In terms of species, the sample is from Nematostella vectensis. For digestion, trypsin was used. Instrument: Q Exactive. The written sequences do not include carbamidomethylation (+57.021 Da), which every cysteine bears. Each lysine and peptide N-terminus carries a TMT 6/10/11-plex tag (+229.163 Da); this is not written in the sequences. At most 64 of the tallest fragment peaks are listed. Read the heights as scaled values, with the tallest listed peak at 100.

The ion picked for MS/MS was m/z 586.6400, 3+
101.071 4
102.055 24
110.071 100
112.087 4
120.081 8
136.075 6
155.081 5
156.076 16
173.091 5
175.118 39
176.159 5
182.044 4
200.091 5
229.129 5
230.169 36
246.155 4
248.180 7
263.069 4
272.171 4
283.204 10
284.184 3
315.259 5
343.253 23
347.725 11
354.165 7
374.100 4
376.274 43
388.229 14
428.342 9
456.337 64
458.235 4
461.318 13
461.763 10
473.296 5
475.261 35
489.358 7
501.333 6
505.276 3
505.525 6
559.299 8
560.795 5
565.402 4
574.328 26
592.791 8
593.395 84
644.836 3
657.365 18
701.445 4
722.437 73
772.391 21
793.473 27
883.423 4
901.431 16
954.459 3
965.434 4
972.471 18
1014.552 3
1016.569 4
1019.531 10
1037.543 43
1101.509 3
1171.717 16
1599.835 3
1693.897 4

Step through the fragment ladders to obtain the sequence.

Converting the precursor at m/z 586.6400 (3+) to neutral mass gives 1756.898 Da.

From the C-terminus, the y series, with water plus one proton (19.018) as its origin:
y1 175.118: +156.100 = R
y2 246.155: +71.037 = A
y4 388.229: +142.074 = maybe A + A
y5 475.261: +87.032 = S
y6 574.328: +99.067 = V
y 965.434: +391.106 = a gap that this step does not resolve
Difference between MH+ and the last y ion: 792.47 = a gap that this step does not resolve

b series, read from the N-terminus, starting from a proton (1.007):
b1 343.253: +342.246 = L/I with the terminal +229.16
b2 456.337: +113.084 = L/I
b3 593.395: +137.058 = H
b4 722.437: +129.042 = E
b5 793.473: +71.036 = A
b7 1037.543: +244.070 = a gap (could be D + E, or M(+15.99) + P, in either order)

b 1037.543 plus y 574.328 differs from the neutral mass plus two protons by 147.04 = M(+15.99)

These steps get as far as LLHEA<244.070>M(+15.99)VS<142.074>AR, leaving the gaps open. L = Leu or Ile.

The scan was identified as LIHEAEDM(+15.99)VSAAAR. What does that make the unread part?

244.070 Da is ED, whose residues add up to 244.070.
142.074 Da is AA, whose residues add up to 142.074.
Its calculated mass is 1756.898 Da, and the precursor gives 1756.898.

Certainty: 99%
Fragment ions: 102.055 (imm E), 110.071 (imm H), 112.087 (imm R-NH3), 175.118 (y1), 229.129 (y2-NH3), 230.169 (intact tag), 246.155 (y2), 263.069 (int(DM(+15.99))), 315.259 (a1), 343.253 (b1), 388.229 (y4), 428.342 (a2), 456.337 (b2), 458.235 (y5-NH3), 461.763 (b6^2), 475.261 (y5), 565.402 (a3), 574.328 (y6), 592.791 (b8^2), 593.395 (b3), 657.365 (y7-CH4SO), 722.437 (b4), 772.391 (y8-CH4SO), 793.473 (b5), 901.431 (y9-CH4SO), 965.434 (y9), 972.471 (y10-CH4SO), 1019.531 (b7-H2O), 1037.543 (b7), 1101.509 (y11-CH4SO)